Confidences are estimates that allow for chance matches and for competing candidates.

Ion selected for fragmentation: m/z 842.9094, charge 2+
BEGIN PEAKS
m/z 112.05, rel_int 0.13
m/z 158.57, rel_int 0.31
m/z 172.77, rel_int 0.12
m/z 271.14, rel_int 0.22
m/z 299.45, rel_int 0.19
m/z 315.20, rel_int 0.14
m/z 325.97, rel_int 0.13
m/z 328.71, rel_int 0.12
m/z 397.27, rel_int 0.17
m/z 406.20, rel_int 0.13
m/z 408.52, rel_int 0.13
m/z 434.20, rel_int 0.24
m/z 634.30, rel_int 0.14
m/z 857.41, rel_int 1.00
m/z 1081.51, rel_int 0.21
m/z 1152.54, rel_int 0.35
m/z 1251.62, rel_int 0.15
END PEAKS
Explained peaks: 315.20 y3 +PAK, 857.41 y8, 1081.51 y10 +SH, 1152.54 y11 +A, 1251.62 y12 +V, 271.14 b3 +AAQ, 434.20 b4 +Y
Rank 1: AAQYVASHPGEVC[Carbamidomethyl]PAK
Confidence in the match: 90%
Modifications: carbamidomethylation on C13
Calculated mass: 1683.8039 Da
Mass error: +0.2 ppm
Source protein: Alkyl hydroperoxide reductase C (ahpC, P0AE10)
Location: 154-169
Stretches of unproven order: A1-Q3, S7-H8, P9-C13, P14-K16

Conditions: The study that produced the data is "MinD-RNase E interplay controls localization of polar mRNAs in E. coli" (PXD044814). Sample source (organism): Escherichia coli. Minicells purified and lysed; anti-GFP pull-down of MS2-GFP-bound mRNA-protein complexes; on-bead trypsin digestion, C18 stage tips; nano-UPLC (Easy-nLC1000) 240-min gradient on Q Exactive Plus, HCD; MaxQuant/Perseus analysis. Recorded for this sample: strain: chi1488 (minicell-producing); material: minicells (cell poles); extract: anti-GFP pull-down of MS2-GFP-bound RNA, on-bead tryptic digest. The peptides result from digestion with trypsin. Mass spectrometer: Q Exactive Plus. Fragment peaks have been charge-reduced to 1+ wherever their charge could be determined.